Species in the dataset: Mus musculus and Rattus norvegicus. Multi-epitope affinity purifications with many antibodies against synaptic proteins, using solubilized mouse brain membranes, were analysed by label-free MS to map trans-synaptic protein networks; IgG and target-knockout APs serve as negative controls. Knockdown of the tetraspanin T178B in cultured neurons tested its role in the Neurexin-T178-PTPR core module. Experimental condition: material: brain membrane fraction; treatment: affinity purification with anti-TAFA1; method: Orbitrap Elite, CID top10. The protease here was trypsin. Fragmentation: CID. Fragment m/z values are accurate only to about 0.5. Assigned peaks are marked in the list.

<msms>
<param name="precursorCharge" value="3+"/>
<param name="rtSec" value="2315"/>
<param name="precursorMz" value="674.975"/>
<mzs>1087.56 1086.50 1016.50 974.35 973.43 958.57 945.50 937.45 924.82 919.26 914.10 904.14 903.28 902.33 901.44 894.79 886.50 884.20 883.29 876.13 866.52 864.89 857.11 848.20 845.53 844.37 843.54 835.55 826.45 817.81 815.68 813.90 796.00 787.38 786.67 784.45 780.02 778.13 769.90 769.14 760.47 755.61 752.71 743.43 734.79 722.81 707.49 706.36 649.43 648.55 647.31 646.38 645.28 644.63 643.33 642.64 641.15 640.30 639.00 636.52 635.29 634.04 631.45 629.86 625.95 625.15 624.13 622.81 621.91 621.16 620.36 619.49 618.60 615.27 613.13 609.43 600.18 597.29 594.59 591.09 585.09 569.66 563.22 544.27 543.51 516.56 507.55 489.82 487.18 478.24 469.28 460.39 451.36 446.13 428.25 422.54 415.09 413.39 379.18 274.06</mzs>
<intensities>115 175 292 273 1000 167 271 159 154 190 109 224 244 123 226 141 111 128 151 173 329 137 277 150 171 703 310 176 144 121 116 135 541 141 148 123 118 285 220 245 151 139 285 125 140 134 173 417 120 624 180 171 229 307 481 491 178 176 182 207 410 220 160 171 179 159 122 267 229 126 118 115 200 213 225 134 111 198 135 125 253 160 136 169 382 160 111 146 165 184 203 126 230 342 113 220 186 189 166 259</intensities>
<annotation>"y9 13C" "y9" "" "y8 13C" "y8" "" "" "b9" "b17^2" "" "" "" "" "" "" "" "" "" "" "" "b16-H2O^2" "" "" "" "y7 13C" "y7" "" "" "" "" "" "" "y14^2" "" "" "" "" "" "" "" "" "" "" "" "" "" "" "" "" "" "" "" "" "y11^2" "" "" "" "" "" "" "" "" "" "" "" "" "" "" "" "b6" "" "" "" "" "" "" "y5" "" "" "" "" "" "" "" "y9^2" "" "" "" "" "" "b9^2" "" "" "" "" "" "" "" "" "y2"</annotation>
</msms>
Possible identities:
#1 ESSESTNTTIEDEDT[Dehydrated]KVR (confidence 30%)
#2 ESSESTNTTIEDE[Dehydrated]DTKVR (confidence 20%)
#3 ESSESTNTTIED[Dehydrated]EDTKVR (confidence 15%)
#4 ESSESTNTTIEDED[Dehydrated]TKVR (confidence 15%)
Localization is not certain.
Observed mass: 2021.903 Da